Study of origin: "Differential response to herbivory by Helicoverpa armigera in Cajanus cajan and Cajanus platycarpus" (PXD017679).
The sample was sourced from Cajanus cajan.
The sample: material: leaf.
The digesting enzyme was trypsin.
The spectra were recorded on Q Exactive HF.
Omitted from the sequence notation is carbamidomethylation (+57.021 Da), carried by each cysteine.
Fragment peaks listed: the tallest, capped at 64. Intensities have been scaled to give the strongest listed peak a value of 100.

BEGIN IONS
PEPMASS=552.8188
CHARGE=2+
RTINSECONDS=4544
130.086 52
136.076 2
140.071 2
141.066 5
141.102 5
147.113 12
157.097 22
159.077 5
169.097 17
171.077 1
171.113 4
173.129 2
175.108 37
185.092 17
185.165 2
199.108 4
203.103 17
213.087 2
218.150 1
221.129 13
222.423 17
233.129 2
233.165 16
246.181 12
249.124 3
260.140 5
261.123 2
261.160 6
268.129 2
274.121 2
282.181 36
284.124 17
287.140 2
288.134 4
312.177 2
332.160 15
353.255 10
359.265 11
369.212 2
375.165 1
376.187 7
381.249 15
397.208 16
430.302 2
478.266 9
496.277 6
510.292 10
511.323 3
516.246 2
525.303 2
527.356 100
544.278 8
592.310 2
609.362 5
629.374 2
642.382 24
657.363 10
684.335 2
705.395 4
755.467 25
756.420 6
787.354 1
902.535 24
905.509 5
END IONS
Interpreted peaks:
y1 147.113
y2 246.181
y3 359.265
y4 430.302
y5 527.356
y6 642.382
y7 755.467
y8 902.535
b2 203.103
y1-NH3 130.086
b2-H2O 185.092
b3-H2O 332.160
a2 175.108
PA-CO internal 141.102
PA internal 169.097
DP internal 213.087
TF-CO internal 221.129
FL-CO internal 233.165
TF internal 249.124
FL internal 261.160
PAL internal 282.181
DPA internal 284.124
FLD internal 376.187
PALV internal 381.249
LDPA internal 397.208
Peptide candidates:
- TTFLDPALVK	99%
Mods: none | Explained intensity: 74% | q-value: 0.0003 | From protein: Germin-like protein (KK1_027752, A0A151S6Q3) | Location: 190-199 | Species: Cajanus cajan | Measured neutral mass: 1103.623 Da | Residues whose order the peaks leave open: none